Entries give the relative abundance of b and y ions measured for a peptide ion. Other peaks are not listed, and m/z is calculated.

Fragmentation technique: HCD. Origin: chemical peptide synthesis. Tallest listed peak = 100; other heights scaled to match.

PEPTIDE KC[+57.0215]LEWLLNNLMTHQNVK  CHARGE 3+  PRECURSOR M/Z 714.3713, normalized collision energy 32
-----
857.4298 | 100 <y7>
830.4229 | 84 <b6>
726.3893 | 79 <y6>
147.1128 | 59 <y1>
717.3389 | 55 <b5>
625.3416 | 54 <y5>
943.5070 | 45 <b7>
970.5139 | 34 <y8>
1084.5568 | 30 <y9>
1198.5997 | 30 <y10>
429.2185 | 27 <y7 2+>
488.2827 | 27 <y4>
531.2595 | 25 <b4>
586.3000 | 25 <b9 2+>
1057.5499 | 21 <b8>
289.1329 | 20 <b2>
360.2242 | 20 <y3>
805.9272 | 20 <y13 2+>
708.3623 | 18 <b11 2+>
1311.6838 | 18 <y11>
599.8035 | 14 <y10 2+>
642.8421 | 14 <b10 2+>
656.3455 | 14 <y11 2+>
246.1812 | 12 <y2>
363.6983 | 12 <y6 2+>
402.2169 | 12 <b3>
712.8876 | 12 <y12 2+>
1171.5929 | 12 <b9>
926.9905 | 11 <y15 2+>
415.7151 | 9 <b6 2+>
542.7820 | 9 <y9 2+>
891.4449 | 9 <b14 2+>
313.1745 | 7 <y5 2+>
485.7606 | 7 <y8 2+>
870.4485 | 7 <y14 2+>
1007.0059 | 7 <y16 2+>
-----

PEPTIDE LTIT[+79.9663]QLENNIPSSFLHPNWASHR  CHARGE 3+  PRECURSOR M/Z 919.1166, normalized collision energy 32
-----
768.3787 | 100 <y13 2+>
867.4220 | 83 <y7>
1004.4809 | 51 <y8>
1003.4850 | 39 <y17 2+>
1535.7502 | 29 <y13>
1060.0270 | 22 <y18 2+>
215.1390 | 16 <b2>
938.9637 | 16 <y16 2+>
824.9208 | 15 <y14 2+>
637.2957 | 12 <b5>
175.1190 | 11 <y1>
502.7441 | 8 <y8 2+>
881.9423 | 7 <y15 2+>
1124.0563 | 7 <y19 2+>
-----

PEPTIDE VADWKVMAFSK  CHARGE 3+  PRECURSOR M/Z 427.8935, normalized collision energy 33
-----
682.3593 | 100 <y6>
234.1448 | 63 <y2>
583.2908 | 62 <y5>
810.4542 | 53 <y7>
147.1128 | 48 <y1>
452.2504 | 40 <y4>
381.2133 | 34 <y3>
171.1128 | 27 <b2>
498.7704 | 22 <y8 2+>
600.3140 | 14 <b5>
591.8024 | 13 <y10 2+>
405.7307 | 12 <y7 2+>
556.2839 | 10 <y9 2+>
996.5335 | 6 <y8>
286.1397 | 5 <b3>
-----

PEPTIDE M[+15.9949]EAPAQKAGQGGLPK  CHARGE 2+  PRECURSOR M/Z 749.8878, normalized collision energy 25
-----
611.8488 | 100 <y13 2+>
1151.6531 | 92 <y12>
244.1656 | 85 <y2>
576.3302 | 77 <y12 2+>
348.1224 | 69 <b3>
1255.6100 | 54 <b13>
277.0853 | 38 <b2>
727.4097 | 23 <y8>
656.3726 | 15 <y7>
855.5047 | 15 <y9>
471.2926 | 8 <y5>
1222.6902 | 8 <y13>
-----

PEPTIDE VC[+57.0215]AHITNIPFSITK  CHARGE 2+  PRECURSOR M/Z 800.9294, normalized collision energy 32
-----
692.3978 | 100 <y6>
909.4611 | 94 <b8>
1020.5724 | 70 <y9>
468.2024 | 66 <b4>
248.1605 | 60 <y2>
796.3770 | 42 <b7>
1133.6565 | 40 <y10>
581.2864 | 37 <b5>
635.8613 | 22 <y11 2+>
147.1128 | 20 <y1>
751.3952 | 19 <y13 2+>
260.1064 | 18 <b2>
448.2766 | 17 <y4>
805.4818 | 14 <y7>
361.2445 | 13 <y3>
331.1435 | 12 <b3>
919.5247 | 10 <y8>
1270.7155 | 10 <y11>
671.3799 | 9 <y12 2+>
1153.5823 | 7 <b10>
1341.7526 | 7 <y12>
595.3450 | 6 <y5>
682.3341 | 6 <b6>
-----

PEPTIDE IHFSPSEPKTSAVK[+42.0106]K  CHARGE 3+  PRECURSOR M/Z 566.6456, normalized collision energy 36
-----
251.1503 | 100 <b2>
607.3430 | 71 <y11 2+>
317.2183 | 59 <y2>
900.5513 | 56 <y8>
675.4036 | 50 <y6>
450.7793 | 33 <y8 2+>
724.3932 | 29 <y13 2+>
650.8590 | 28 <y12 2+>
147.1128 | 27 <y1>
398.2187 | 27 <b3>
574.3559 | 24 <y5>
416.2867 | 14 <y3>
485.2507 | 14 <b4>
798.3781 | 14 <b7>
1213.6787 | 13 <y11>
1029.5939 | 12 <y9>
803.4985 | 11 <y7>
487.3239 | 10 <y4>
402.2529 | 7 <y7 2+>
1116.6259 | 7 <y10>
558.8166 | 4 <y10 2+>
1300.7107 | 3 <y12>
792.9227 | 2 <y14 2+>
-----

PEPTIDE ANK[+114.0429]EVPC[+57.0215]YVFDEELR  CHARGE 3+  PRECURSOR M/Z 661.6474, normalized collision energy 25
-----
808.3835 | 100 <y6>
664.3030 | 51 <y10 2+>
661.3151 | 44 <y5>
656.3362 | 38 <b5>
907.4520 | 35 <y7>
1076.4829 | 19 <b8>
1070.5153 | 17 <y8>
913.4196 | 16 <b7>
538.7451 | 15 <b8 2+>
546.2882 | 12 <y4>
404.6954 | 7 <y6 2+>
457.2134 | 6 <b7 2+>
588.2793 | 6 <b9 2+>
1175.5514 | 6 <b9>
454.2296 | 5 <y7 2+>
557.2678 | 5 <b4>
288.2030 | 4 <y2>
417.2456 | 3 <y3>
428.2252 | 3 <b3>
713.8372 | 3 <y11 2+>
1230.5459 | 3 <y9>
175.1190 | 2 <y1>
186.0873 | 2 <b2>
377.1981 | 2 <b6 2+>
615.7766 | 2 <y9 2+>
753.3890 | 2 <b6>
899.4274 | 2 <y13 2+>
1327.5988 | 2 <y10>
535.7613 | 1 <y8 2+>
-----

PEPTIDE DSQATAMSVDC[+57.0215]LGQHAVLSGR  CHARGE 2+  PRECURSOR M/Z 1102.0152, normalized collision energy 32
-----
1312.6427 | 100 <y12>
1498.7430 | 93 <y14>
1197.6157 | 64 <y11>
432.2565 | 61 <y4>
1411.7111 | 56 <y13>
924.5010 | 51 <y9>
1629.7836 | 49 <y15>
602.3621 | 48 <y6>
319.1725 | 29 <y3>
739.4210 | 29 <y7>
402.1619 | 21 <b4>
901.4378 | 21 <y17 2+>
531.3250 | 20 <y5>
705.2872 | 19 <b7>
331.1248 | 17 <b3>
1044.5017 | 17 <y20 2+>
815.3954 | 16 <y15 2+>
574.2467 | 15 <b6>
175.1190 | 14 <y1>
-----

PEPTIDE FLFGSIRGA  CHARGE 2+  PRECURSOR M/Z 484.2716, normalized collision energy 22
-----
707.3835 | 100 <y7>
261.1598 | 49 <b2>
560.3151 | 30 <y6>
354.1954 | 16 <y7 2+>
408.2282 | 5 <b3>
503.2936 | 5 <y5>
820.4676 | 4 <y8>
410.7374 | 3 <y8 2+>
411.2371 | 2 <b7 2+>
416.2616 | 2 <y4>
821.4669 | 2 <b7>
303.1775 | 1 <y3>
-----

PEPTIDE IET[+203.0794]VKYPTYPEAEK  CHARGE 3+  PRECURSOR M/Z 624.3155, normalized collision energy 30
-----
934.4517 | 100 <y8>
1097.5150 | 60 <y9>
573.2878 | 52 <y5>
243.1339 | 32 <b2>
1225.6100 | 23 <y10>
347.1925 | 13 <y3>
613.3086 | 13 <y10 2+>
736.3512 | 10 <y6>
147.1128 | 9 <y1>
276.1554 | 7 <y2>
837.3989 | 6 <y7>
662.8428 | 5 <y11 2+>
1324.6783 | 4 <y11>
287.1476 | 3 <y5 2+>
476.2351 | 3 <y4>
549.2611 | 3 <y9 2+>
467.7295 | 2 <y8 2+>
-----